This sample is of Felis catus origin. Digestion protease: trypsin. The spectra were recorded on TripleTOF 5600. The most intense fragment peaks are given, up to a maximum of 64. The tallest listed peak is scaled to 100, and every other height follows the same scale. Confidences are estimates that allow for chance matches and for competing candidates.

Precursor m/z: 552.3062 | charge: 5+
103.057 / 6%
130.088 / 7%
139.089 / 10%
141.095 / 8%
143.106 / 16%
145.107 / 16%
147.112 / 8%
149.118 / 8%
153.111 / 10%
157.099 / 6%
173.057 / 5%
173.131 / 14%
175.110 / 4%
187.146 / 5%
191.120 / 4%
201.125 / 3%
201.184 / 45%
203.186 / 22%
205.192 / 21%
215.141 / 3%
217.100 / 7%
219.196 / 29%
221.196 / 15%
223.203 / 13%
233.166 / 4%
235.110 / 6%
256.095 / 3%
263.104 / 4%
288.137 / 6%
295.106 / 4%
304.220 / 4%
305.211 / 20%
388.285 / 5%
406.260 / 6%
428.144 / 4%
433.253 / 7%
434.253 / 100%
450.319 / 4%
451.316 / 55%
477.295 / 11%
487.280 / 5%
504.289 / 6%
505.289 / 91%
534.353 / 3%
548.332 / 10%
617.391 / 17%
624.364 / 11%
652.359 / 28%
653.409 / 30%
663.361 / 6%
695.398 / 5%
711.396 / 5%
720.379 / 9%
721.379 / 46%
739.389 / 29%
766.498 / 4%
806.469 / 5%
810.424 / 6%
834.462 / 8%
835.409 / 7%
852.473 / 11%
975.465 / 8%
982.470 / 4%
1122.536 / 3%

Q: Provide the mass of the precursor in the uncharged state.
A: The value is 2756.495 Da, the product of (m/z − 1.00728) and 5.

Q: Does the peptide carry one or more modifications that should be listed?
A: Yes, it is modified: an iTRAQ 8-plex tag on the N-terminus, an iTRAQ 8-plex tag on K8 and an iTRAQ 8-plex tag on K17.

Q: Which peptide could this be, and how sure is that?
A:
1. [iTRAQ8plex]-EAFSLFDK[iTRAQ8plex]DGDGTITTK[iTRAQ8plex] [0.99]

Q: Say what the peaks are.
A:
451.316 → y1
653.409 → y3
766.498 → y4
434.253 → b1
505.289 → b2
652.359 → b3
739.389 → b4
852.473 → b5
534.353 → y2-H2O
487.280 → b2-H2O
721.379 → b4-H2O
834.462 → b5-H2O
406.260 → a1
477.295 → a2
624.364 → a3
711.396 → a4
548.332 → internal DK[iTRAQ8plex]
663.361 → internal DK[iTRAQ8plex]D
695.398 → internal FDK[iTRAQ8plex]
720.379 → internal DK[iTRAQ8plex]DG
810.424 → internal FDK[iTRAQ8plex]D
305.211 → cleaved tag

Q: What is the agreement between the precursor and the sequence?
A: The theoretical m/z is 552.3073, which gives an error of -2.0 ppm.

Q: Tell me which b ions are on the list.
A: b1, b2, b3, b4 and b5.

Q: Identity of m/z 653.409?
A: m/z 653.409, ion y3, the last 3 residues (TTK), charge 1+.

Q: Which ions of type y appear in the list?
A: y1, y3 and y4.